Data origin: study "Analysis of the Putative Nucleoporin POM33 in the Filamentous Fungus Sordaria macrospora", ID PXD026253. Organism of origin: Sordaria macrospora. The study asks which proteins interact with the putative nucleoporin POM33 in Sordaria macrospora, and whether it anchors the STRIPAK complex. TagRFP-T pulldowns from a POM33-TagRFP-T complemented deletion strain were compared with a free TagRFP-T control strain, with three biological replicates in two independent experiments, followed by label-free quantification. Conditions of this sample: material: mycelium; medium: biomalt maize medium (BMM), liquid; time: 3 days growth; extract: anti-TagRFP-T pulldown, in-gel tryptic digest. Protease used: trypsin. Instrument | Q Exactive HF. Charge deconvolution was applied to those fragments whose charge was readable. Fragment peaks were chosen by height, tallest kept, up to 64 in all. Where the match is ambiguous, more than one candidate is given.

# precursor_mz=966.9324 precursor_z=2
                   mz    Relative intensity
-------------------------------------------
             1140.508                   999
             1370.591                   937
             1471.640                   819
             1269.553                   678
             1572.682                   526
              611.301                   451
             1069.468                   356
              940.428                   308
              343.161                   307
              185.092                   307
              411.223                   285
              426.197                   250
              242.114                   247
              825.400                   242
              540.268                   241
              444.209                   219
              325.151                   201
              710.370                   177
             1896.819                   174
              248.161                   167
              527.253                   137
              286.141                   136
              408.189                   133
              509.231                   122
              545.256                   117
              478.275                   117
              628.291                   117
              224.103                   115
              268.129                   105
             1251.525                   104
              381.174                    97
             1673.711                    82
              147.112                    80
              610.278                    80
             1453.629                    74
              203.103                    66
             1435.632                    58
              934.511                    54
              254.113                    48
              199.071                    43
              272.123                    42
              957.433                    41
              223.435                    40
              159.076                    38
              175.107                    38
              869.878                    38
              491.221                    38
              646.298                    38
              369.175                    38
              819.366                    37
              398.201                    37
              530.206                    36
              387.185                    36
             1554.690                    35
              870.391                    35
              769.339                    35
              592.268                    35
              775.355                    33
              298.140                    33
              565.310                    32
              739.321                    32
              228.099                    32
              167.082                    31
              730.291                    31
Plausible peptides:
* ASTTTTTEAEDDVAEYTK: 0.99
Precursor mass error: +1.0 ppm | Matched intensity: 76% | Backbone bonds with an ion: 16 of 17 | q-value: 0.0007 | Protein match: Thioredoxin domain-containing protein (SMACR_01003, A0A8S8ZHF7) | Position in protein: 17-34 | Observed mass: 1931.850 Da | Termini: one end was not made by the enzyme | Residues the ladder does not order: A1-S2
Assigned peaks:
147.112 y1
159.076 b2
175.107 internal-TT-CO
185.092 internal-TT-H2O
203.103 internal-TT
242.114 b3-H2O
248.161 y2
286.141 internal-DVA
343.161 b4-H2O
411.223 y3
444.209 b5-H2O
540.268 y4
545.256 b6-H2O
611.301 y5
646.298 b7-H2O
710.370 y6
775.355 b8-H2O
825.400 y7
940.428 y8
1069.468 y9
1140.508 y10
1251.525 y11-H2O
1269.553 y11
1370.591 y12
1453.629 y13-H2O
1471.640 y13
1554.690 y14-H2O
1572.682 y14
1673.711 y15